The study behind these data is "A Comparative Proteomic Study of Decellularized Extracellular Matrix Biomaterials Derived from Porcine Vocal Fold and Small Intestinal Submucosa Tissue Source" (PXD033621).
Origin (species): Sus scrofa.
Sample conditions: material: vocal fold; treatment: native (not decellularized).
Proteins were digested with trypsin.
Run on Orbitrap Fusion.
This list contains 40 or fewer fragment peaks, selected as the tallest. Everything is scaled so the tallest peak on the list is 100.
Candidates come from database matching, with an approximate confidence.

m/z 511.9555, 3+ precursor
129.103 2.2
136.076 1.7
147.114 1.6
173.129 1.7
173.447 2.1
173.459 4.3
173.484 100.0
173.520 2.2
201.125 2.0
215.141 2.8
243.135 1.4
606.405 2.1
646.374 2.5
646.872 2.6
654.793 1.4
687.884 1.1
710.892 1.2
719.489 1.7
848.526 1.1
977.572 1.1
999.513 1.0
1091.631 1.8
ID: IESLNEEIAFLKK (tentative); or IESLNEELAFLKK (tentative)
Leucine and isoleucine cannot be told apart here.
Measured neutral mass: 1532.845 Da
Peak labels for the leading candidate:
129.103 2.2 = y1-H2O
136.076 1.7 = ?
147.114 1.6 = y1
173.129 1.7 = ?
173.447 2.1 = ?
173.459 4.3 = ?
173.484 100.0 = ?
173.520 2.2 = ?
201.125 2.0 = ?
215.141 2.8 = a2
243.135 1.4 = b2
606.405 2.1 = y5
646.374 2.5 = y11²⁺
646.872 2.6 = y11²⁺ 13C
654.793 1.4 = ?
687.884 1.1 = ?
710.892 1.2 = y12²⁺
719.489 1.7 = y6
848.526 1.1 = y7
977.572 1.1 = y8
999.513 1.0 = b9
1091.631 1.8 = y9